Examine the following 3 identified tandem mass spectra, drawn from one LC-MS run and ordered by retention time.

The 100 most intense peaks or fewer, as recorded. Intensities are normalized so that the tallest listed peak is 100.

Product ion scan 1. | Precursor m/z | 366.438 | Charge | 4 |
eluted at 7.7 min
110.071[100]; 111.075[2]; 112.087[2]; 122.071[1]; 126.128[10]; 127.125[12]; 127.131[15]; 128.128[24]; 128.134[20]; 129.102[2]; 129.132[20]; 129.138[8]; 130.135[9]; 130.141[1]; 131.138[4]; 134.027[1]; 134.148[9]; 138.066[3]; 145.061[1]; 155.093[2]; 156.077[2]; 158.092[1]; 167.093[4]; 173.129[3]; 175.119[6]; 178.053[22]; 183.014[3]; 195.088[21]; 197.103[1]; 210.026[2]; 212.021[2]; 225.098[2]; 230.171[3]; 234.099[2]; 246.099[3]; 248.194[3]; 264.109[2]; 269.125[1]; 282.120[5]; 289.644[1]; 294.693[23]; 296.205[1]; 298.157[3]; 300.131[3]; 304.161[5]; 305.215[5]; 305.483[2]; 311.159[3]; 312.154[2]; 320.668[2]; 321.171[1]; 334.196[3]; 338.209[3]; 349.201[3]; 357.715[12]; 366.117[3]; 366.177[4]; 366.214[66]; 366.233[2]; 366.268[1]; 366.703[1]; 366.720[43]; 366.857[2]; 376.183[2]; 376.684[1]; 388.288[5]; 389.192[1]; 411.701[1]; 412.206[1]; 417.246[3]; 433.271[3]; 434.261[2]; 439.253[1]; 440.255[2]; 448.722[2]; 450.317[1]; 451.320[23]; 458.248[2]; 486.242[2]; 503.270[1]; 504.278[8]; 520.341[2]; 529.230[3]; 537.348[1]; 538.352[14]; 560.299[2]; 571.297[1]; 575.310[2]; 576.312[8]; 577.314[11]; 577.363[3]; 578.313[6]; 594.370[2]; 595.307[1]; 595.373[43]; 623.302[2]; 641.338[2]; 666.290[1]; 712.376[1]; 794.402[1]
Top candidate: GSRGQHQAHSLER - 0.95
Modified residues: none; Theoretical neutral mass: 1461.7185 Da; Matched intensity: 40%; Backbone bonds with an ion: 9 of 12; Source protein: Myelin proteolipid protein (Plp1, P60202)
Fragment assignments:
imm. H 110.071
imm. H iso1 111.075
imm. R-17 112.087
reporter ion 126.128
reporter ion 127.125
reporter ion 127.131
reporter ion 128.128
reporter ion 128.134
reporter ion 129.132
reporter ion 129.138
reporter ion 130.135
reporter ion 130.141
reporter ion 131.138
reporter ion 134.148
b2 145.061
y1-17 158.092
y1 175.119
y2 304.161
b6(2+) 312.154
b7(2+) 376.183
b7(2+) iso1 376.684
b8(2+) 411.701
y7-17(2+) 412.206
y3 417.246
a5 458.248
b5 486.242
y4 504.278
a6 595.307
b6 623.302
y5 641.338
y6 712.376

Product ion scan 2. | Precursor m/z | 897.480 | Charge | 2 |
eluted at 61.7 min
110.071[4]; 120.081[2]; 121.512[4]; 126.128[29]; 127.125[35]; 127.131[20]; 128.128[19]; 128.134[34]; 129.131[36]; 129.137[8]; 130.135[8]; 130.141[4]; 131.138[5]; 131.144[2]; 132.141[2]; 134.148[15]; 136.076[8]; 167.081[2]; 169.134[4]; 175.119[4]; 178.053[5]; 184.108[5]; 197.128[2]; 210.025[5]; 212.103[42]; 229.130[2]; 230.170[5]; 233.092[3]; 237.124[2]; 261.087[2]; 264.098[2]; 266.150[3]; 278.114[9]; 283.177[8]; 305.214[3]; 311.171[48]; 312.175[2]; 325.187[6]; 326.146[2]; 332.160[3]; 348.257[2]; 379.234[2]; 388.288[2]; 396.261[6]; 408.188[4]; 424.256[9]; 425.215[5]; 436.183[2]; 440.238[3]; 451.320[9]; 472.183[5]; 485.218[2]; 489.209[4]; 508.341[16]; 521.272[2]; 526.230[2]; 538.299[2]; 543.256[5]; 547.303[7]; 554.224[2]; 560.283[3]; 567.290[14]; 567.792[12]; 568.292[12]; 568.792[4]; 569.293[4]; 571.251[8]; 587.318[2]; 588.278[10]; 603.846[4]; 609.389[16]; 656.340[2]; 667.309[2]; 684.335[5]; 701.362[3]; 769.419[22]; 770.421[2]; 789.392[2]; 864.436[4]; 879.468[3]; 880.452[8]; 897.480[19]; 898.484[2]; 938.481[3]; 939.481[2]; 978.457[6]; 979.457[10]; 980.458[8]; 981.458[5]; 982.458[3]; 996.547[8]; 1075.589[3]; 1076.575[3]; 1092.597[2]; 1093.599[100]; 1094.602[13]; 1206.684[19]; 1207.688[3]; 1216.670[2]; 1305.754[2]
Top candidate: YNPNVLPVQC[Carbamidomethyl]TGK[TMTpro] - 0.99
Modified residues: carbamidomethylation on C10 and a TMTpro tag on K13; Theoretical neutral mass: 1792.9466 Da; Matched intensity: 78%; Backbone bonds with an ion: 9 of 12; Source protein: Sodium/potassium-transporting ATPase subunit beta-1 (Atp1b1, P14094)
Fragment assignments:
reporter ion 126.128
reporter ion 127.125
reporter ion 127.131
reporter ion 128.128
reporter ion 128.134
reporter ion 129.131
reporter ion 129.137
reporter ion 130.135
reporter ion 130.141
reporter ion 131.138
reporter ion 131.144
reporter ion 132.141
reporter ion 134.148
imm. Y 136.076
PV-28 internal 169.134
NP-28 internal 184.108
PV internal 197.128
NP internal 212.103
b2-17 261.087
b2 278.114
whole tag 305.214
PNV internal 311.171
PNV internal iso1 312.175
PVQ internal 325.187
NPN internal 326.146
PNVL internal 424.256
NPNV internal 425.215
y1 451.320
b4-17 472.183
PVQC[Carbamidomethyl] internal 485.218
b4 489.209
y2 508.341
y7-18(2+) 538.299
y7(2+) 547.303
a5 560.283
b5-17 571.251
b5 588.278
y8(2+) 603.846
y3 609.389
b6-17 684.335
b6 701.362
y4 769.419
y4 iso1 770.421
b8-18 879.468
b8-17 880.452
parent(2+) 897.480
y6 996.547
y7-18 1075.589
y7-17 1076.575
y7 1093.599
y7 iso1 1094.602
y8 1206.684
y8 iso1 1207.688
y9 1305.754

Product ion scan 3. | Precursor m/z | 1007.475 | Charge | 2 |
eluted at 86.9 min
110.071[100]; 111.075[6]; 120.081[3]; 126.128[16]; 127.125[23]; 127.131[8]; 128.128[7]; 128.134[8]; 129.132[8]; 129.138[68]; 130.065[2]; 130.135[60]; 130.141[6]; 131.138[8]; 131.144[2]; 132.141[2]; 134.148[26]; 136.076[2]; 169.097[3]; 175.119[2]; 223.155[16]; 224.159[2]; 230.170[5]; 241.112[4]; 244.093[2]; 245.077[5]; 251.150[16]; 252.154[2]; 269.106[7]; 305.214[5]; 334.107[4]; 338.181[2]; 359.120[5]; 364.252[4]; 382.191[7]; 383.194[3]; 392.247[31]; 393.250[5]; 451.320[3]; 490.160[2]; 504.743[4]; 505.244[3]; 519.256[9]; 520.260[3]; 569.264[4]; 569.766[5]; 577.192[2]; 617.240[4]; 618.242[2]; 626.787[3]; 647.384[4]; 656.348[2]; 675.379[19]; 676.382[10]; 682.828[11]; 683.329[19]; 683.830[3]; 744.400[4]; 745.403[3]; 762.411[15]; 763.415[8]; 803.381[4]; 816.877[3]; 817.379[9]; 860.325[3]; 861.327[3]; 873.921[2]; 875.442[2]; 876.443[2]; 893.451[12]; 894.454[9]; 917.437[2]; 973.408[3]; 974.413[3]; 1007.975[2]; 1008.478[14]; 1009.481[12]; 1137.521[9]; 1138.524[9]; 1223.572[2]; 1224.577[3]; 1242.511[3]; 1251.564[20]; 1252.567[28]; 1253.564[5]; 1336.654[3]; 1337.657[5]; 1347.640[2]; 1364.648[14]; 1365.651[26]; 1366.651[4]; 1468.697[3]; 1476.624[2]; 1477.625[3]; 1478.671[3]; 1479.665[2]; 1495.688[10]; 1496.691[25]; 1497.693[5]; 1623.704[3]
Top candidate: [TMTpro]-SPWSMDENLMHISY - 0.99
Modified residues: a TMTpro tag on the N-terminus; Theoretical neutral mass: 2012.9297 Da; Matched intensity: 77%; Backbone bonds with an ion: 9 of 13; Source protein: Argininosuccinate synthase (Ass1, P16460)
Fragment assignments:
imm. H 110.071
imm. H iso1 111.075
reporter ion 126.128
reporter ion 127.125
reporter ion 127.131
reporter ion 128.128
reporter ion 128.134
reporter ion 129.132
reporter ion 129.138
reporter ion 130.135
reporter ion 130.141
reporter ion 131.138
reporter ion 131.144
reporter ion 132.141
reporter ion 134.148
imm. Y 136.076
HI-28 internal 223.155
HI-28 internal iso1 224.159
MH-28 internal 241.112
EN internal 244.093
DE internal 245.077
HI internal 251.150
HI internal iso1 252.154
MH internal 269.106
whole tag 305.214
SMD internal 334.107
HIS internal 338.181
DEN internal 359.120
a1 364.252
LMH internal 382.191
LMH internal iso1 383.194
b1 392.247
b1 iso1 393.250
MDEN internal 490.160
y4 519.256
y4 iso1 520.260
PWSMD internal 617.240
PWSMD internal iso1 618.242
a3 647.384
b3 675.379
b3 iso1 676.382
b4-18 744.400
b4-18 iso1 745.403
b4 762.411
b4 iso1 763.415
b11(2+) 816.877
b5-18 875.442
b5-18 iso1 876.443
b5 893.451
b5 iso1 894.454
b7 1137.521
b7 iso1 1138.524
a8 1223.572
b8 1251.564
b8 iso1 1252.567
b8 iso2 1253.564
a9 1336.654
a9 iso1 1337.657
b9 1364.648
b10-17 1478.671
b10-17 iso1 1479.665
b10 1495.688

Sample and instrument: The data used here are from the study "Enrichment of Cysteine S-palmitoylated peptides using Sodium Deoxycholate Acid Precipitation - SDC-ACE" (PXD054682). The study's record names Acyrthosiphon pisum and Mus musculus. Recorded for this sample: material: tissue membrane protein fraction (pooled TMT mix of six tissues); tmt channels: kidney, heart, brain, liver, brown adipose tissue, white adipose tissue (2 replicates each), tissue mixture; extract: SDC-ACE enriched de-palmitoylated peptides; method: TMTpro labelling, high pH RP fractionation, Orbitrap Exploris 480, HCD; fraction: high pH fraction 05. Cleaved with trypsin. Precursor fragmentation: HCD.